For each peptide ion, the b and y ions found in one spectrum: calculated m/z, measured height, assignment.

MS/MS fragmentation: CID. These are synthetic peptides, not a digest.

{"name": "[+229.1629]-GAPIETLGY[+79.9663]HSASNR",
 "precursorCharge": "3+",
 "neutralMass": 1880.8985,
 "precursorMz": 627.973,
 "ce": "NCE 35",
 "mz_array": [188.601, 267.635, 287.192, 289.162, 336.165, 358.229, 376.194, 447.231, 455.282, 457.679, 486.190, 534.263, 542.732, 568.366, 593.256, 657.777, 671.322, 674.829, 697.408, 714.319, 718.345, 753.863, 762.846, 797.379, 798.456, 854.401, 911.540, 914.352, 968.561, 971.373, 1084.457, 1185.505, 1211.591],
 "intensity_array": [428, 143, 428, 428, 714, 1714, 7852, 3570, 857, 1857, 3427, 4571, 3285, 10000, 6426, 428, 2143, 2143, 4571, 571, 571, 3285, 714, 857, 3570, 1857, 1857, 1000, 1000, 4285, 286, 143, 714],
 "annotation": ["y3^2+", "y5^2+", "b1", "y2", "y6^2+", "b2", "y3", "y4", "b3", "y7^2+", "y8^2+", "y5", "y9^2+", "b4", "y10^2+", "y11^2+", "y6", "b10^2+", "b5", "y12^2+", "b11^2+", "b12^2+", "y13^2+", "b13^2+", "b6", "b14^2+", "b7", "y7", "b8", "y8", "y9", "y10", "b9"]}

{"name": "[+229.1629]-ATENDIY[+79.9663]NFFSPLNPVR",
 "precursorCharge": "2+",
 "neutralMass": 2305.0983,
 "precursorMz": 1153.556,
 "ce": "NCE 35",
 "mz_array": [371.240, 402.255, 465.264, 485.283, 531.298, 538.798, 598.367, 645.341, 695.420, 717.334, 760.367, 782.452, 831.390, 873.452, 888.411, 929.520, 952.933, 1003.456, 1076.589, 1116.481, 1190.632, 1230.524, 1377.593, 1433.661, 1524.661, 1546.745, 1611.693, 1661.772, 1775.815, 1821.830, 1904.858, 1935.873],
 "intensity_array": [1600, 1300, 200, 2200, 1600, 200, 600, 1700, 6899, 400, 10000, 7300, 100, 2700, 500, 3201, 400, 2300, 3501, 4600, 3000, 2600, 2300, 2800, 3501, 7402, 1500, 1300, 1600, 900, 100, 2100],
 "annotation": ["y3", "b2", "y8^2+", "y4", "b3", "y9^2+", "y5", "b4", "y6", "y11^2+", "b5", "y7", "y13^2+", "b6", "y14^2+", "y8", "y15^2+", "y16^2+", "y9", "b7", "y10", "b8", "b9", "y11", "b10", "y12", "b11", "y13", "y14", "b13", "y15", "b14"]}

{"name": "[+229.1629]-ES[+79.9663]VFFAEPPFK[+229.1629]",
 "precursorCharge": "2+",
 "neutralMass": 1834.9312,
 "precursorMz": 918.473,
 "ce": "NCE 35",
 "mz_array": [359.213, 376.276, 523.344, 526.211, 620.397, 625.280, 717.450, 772.348, 846.492, 990.453, 1064.598, 1119.496, 1211.666, 1310.735, 1460.670],
 "intensity_array": [500, 600, 200, 300, 600, 200, 10000, 900, 1000, 700, 900, 3999, 1400, 800, 100],
 "annotation": ["b1", "y1", "y2", "b2", "y3", "b3", "y4", "b4", "y5", "b6", "y7", "b7", "y8", "y9", "b10"]}

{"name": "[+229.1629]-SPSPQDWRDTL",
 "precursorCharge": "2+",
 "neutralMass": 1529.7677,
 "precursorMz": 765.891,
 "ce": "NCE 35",
 "mz_array": [317.202, 501.287, 504.278, 515.751, 592.307, 607.794, 649.820, 690.357, 700.344, 726.398, 805.384, 841.425, 1027.505, 1030.495, 1117.527, 1214.580],
 "intensity_array": [800, 600, 100, 200, 400, 100, 1801, 10000, 1000, 500, 100, 9502, 200, 400, 100, 1700],
 "annotation": ["b1", "b3", "y4", "y8^2+", "b8^2+", "y10^2+", "b9^2+", "y5", "b10^2+", "b5", "y6", "b6", "b7", "y8", "y9", "y10"]}

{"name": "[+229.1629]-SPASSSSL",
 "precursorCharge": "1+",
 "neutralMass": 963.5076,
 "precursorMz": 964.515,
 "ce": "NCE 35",
 "mz_array": [317.202, 480.230, 485.292, 551.267, 572.324, 648.320, 659.356, 746.388, 833.420],
 "intensity_array": [1300, 400, 1700, 200, 2100, 10000, 2000, 2900, 4500],
 "annotation": ["b1", "y5", "b3", "y6", "b4", "y7", "b5", "b6", "b7"]}

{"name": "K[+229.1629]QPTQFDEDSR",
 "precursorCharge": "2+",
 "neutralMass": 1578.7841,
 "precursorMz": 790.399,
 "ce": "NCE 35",
 "mz_array": [262.151, 377.178, 480.279, 486.324, 499.215, 506.221, 547.741, 602.314, 611.770, 621.247, 659.827, 684.424, 703.344, 768.316, 812.483, 896.374, 959.551, 997.422, 1074.578, 1094.475, 1203.621, 1222.533, 1318.648, 1405.680],
 "intensity_array": [6401, 900, 100, 5498, 100, 4099, 100, 300, 200, 500, 400, 900, 300, 3999, 1200, 300, 1300, 300, 8999, 7202, 1100, 200, 10000, 700],
 "annotation": ["y2", "y3", "b6^2+", "b2", "y8^2+", "y4", "y9^2+", "b8^2+", "y10^2+", "y5", "b9^2+", "b4", "b10^2+", "y6", "b5", "y7", "b6", "y8", "b7", "y9", "b8", "y10", "b9", "b10"]}

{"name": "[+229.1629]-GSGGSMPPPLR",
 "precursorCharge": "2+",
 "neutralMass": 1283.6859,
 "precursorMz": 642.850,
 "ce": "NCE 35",
 "mz_array": [287.192, 288.203, 374.224, 385.256, 427.731, 431.245, 456.242, 482.309, 488.267, 575.299, 579.361, 706.339, 710.402, 797.434, 803.392, 854.455, 900.445, 911.477, 997.497, 998.509, 1110.582],
 "intensity_array": [500, 300, 700, 400, 100, 400, 100, 1100, 700, 3601, 6699, 10000, 800, 500, 1400, 800, 200, 1300, 300, 1100, 2700],
 "annotation": ["b1", "y2", "b2", "y3", "y8^2+", "b3", "y9^2+", "y4", "b4", "b5", "y5", "b6", "y6", "y7", "b7", "y8", "b8", "y9", "b9", "y10", "b10"]}

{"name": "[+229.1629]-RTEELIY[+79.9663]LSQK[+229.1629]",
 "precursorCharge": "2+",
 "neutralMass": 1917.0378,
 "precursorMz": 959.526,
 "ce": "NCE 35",
 "mz_array": [376.276, 386.271, 429.748, 486.290, 487.319, 504.334, 587.328, 591.366, 607.805, 616.362, 664.347, 704.450, 707.863, 716.370, 745.404, 771.892, 858.488, 947.480, 971.572, 1060.564, 1173.648, 1214.602, 1302.691, 1327.686, 1414.718, 1431.733, 1532.781, 1542.777],
 "intensity_array": [7700, 3799, 200, 800, 2100, 2200, 100, 6401, 200, 7598, 100, 5898, 200, 200, 10000, 400, 5498, 3401, 6299, 3999, 7500, 2800, 2200, 4099, 1000, 600, 4199, 3701],
 "annotation": ["y1", "b1", "b5^2+", "b6^2+", "b2", "y2", "y7^2+", "y3", "b7^2+", "b3", "b8^2+", "y4", "b9^2+", "y9^2+", "b4", "b10^2+", "b5", "y5", "b6", "y6", "y7", "b7", "y8", "b8", "b9", "y9", "y10", "b10"]}

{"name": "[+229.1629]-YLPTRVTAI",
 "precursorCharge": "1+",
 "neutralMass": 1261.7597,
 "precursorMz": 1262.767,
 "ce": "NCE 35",
 "mz_array": [393.234, 506.318, 559.356, 603.370, 660.404, 704.418, 757.457, 860.519, 870.541, 959.588, 1060.635, 1131.672],
 "intensity_array": [3601, 10000, 800, 400, 500, 1500, 3601, 6001, 1899, 1600, 2600, 7700],
 "annotation": ["b1", "b2", "y5", "b3", "y6", "b4", "y7", "b5", "y8", "b6", "b7", "b8"]}

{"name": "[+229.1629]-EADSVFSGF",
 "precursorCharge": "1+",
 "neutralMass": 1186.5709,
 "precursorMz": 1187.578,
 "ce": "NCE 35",
 "mz_array": [359.213, 430.250, 545.277, 632.309, 731.377, 878.446, 965.478, 1022.499],
 "intensity_array": [800, 900, 10000, 5098, 8301, 8999, 6401, 4299],
 "annotation": ["b1", "b2", "b3", "b4", "b5", "b6", "b7", "b8"]}

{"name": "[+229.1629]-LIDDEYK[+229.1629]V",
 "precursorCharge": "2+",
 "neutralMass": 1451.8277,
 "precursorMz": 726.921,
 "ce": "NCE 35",
 "mz_array": [343.254, 384.229, 456.338, 475.344, 499.256, 555.798, 571.365, 638.407, 668.382, 686.392, 767.450, 815.435, 882.477, 978.498, 997.504, 1110.588],
 "intensity_array": [2100, 100, 1500, 10000, 400, 200, 7100, 2200, 7300, 5698, 4800, 1500, 5498, 900, 2200, 2400],
 "annotation": ["b1", "y4^2+", "b2", "y2", "y6^2+", "y7^2+", "b3", "y3", "b7^2+", "b4", "y4", "b5", "y5", "b6", "y6", "y7"]}

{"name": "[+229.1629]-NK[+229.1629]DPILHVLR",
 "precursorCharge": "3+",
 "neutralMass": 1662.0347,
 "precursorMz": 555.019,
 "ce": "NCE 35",
 "mz_array": [175.119, 408.753, 424.279, 513.821, 524.330, 570.363, 637.414, 638.893, 660.422, 688.427, 744.969, 816.498, 847.551],
 "intensity_array": [200, 10000, 100, 400, 200, 300, 200, 600, 200, 500, 400, 100, 3799],
 "annotation": ["y1", "b3^2+", "y7^2+", "b5^2+", "y4", "b6^2+", "y5", "b7^2+", "y9^2+", "b8^2+", "b9^2+", "b3", "y7"]}

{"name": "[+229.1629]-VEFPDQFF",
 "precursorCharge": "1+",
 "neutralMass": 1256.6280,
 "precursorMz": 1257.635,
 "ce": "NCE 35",
 "mz_array": [458.281, 605.350, 653.293, 702.402, 800.361, 817.429, 929.404, 945.488, 1092.556],
 "intensity_array": [2500, 4399, 1000, 300, 900, 10000, 300, 3701, 4600],
 "annotation": ["b2", "b3", "y5", "b4", "y6", "b5", "y7", "b6", "b7"]}

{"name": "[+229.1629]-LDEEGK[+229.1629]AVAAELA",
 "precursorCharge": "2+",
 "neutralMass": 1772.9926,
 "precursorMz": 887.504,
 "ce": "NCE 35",
 "mz_array": [343.254, 458.281, 565.827, 587.324, 601.345, 650.879, 686.398, 716.366, 721.916, 773.388, 786.438, 842.980, 1058.641, 1130.646, 1187.683, 1201.683, 1300.751, 1316.726, 1431.753],
 "intensity_array": [300, 1000, 600, 700, 1300, 1600, 3000, 700, 3000, 300, 10000, 5898, 500, 200, 300, 200, 200, 500, 200],
 "annotation": ["b1", "b2", "b6^2+", "b3", "b7^2+", "b8^2+", "b9^2+", "b4", "b10^2+", "b5", "b11^2+", "b12^2+", "y9", "b6", "y10", "b7", "b8", "y11", "y12"]}